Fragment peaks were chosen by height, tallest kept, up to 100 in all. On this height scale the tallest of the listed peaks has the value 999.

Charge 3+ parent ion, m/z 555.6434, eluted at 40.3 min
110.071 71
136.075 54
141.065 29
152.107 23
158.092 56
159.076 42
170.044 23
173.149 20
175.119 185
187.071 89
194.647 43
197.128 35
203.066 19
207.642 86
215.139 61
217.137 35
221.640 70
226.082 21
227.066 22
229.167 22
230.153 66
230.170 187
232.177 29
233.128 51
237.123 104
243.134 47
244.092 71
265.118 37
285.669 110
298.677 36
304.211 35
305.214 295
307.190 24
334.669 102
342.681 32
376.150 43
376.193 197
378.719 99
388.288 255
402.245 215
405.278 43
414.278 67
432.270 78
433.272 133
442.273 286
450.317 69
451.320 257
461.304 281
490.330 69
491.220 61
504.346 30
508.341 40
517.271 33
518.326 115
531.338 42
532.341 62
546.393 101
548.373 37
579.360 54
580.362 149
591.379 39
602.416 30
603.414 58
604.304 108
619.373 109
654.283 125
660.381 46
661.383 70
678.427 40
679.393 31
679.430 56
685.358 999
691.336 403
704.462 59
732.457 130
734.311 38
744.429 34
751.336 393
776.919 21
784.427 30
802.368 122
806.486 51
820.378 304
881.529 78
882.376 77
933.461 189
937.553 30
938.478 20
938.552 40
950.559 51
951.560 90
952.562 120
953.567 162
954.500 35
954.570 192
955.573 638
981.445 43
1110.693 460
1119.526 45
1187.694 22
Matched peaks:
mz,ion
158.092,y1-17
175.119,y1
305.214,cleaved tag
402.245,y3
517.271,y4
546.393,b2
603.414,b3
604.304,y5
691.336,y6
704.462,a4
732.457,b4
802.368,y7-18
820.378,y7
933.461,y8
1119.526,y10
Peptide candidates: {"LK(tmtpro)GELESSDQVR": "secure"}
Chemical formula: C64[13C]7H122N18[15N]2O25 | Calculated monoisotopic mass: 1663.9066 Da | Matched intensity: 22% | Backbone bonds with an ion: 9 of 11 | Order not shown by the fragments: L1-K2, Q10-V11

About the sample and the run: The biological material was derived from Mus musculus. Conditions of this sample: material: chondrocytes; extract: total protein (unenriched); fraction: 04. The protein sample was treated with trypsin for digestion. Spectrometer: Orbitrap Fusion Lumos.